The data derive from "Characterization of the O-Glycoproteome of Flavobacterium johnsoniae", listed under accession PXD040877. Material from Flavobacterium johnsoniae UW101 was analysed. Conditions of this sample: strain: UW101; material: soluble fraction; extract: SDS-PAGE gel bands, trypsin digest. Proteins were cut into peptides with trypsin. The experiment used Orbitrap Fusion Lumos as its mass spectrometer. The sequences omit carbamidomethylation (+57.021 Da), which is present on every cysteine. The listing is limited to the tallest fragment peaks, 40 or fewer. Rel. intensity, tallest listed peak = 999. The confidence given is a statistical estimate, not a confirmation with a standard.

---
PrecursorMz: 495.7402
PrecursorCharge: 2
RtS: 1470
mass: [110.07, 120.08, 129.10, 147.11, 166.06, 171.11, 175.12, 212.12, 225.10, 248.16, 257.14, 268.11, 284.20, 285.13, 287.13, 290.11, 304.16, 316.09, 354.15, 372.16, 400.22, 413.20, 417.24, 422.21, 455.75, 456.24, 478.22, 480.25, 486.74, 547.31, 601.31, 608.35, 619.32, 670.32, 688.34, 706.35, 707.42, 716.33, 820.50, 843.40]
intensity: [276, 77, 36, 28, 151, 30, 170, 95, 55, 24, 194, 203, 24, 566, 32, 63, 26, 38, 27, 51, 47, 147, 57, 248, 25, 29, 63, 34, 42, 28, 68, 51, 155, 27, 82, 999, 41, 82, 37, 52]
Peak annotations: [(110.07, "H immonium"), (120.08, "F immonium"), (175.12, "y1"), (225.10, "int. HS"), (257.14, "a2"), (285.13, "b2"), (287.13, "y2-NH3"), (290.11, "int. SW(+15.99)"), (304.16, "y2"), (354.15, "b3-H2O"), (372.16, "b3"), (400.22, "y3-NH3"), (413.20, "y6-H2O++"), (417.24, "y3"), (422.21, "y6++"), (486.74, "p-H2O++"), (601.31, "y4-H2O"), (619.32, "y4"), (688.34, "y5-H2O"), (706.35, "y5"), (843.40, "y6")]
Best hit: FHSW(+15.99)LER
Match confidence: fairly high
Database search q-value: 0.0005
Neutral mass: 989.466 Da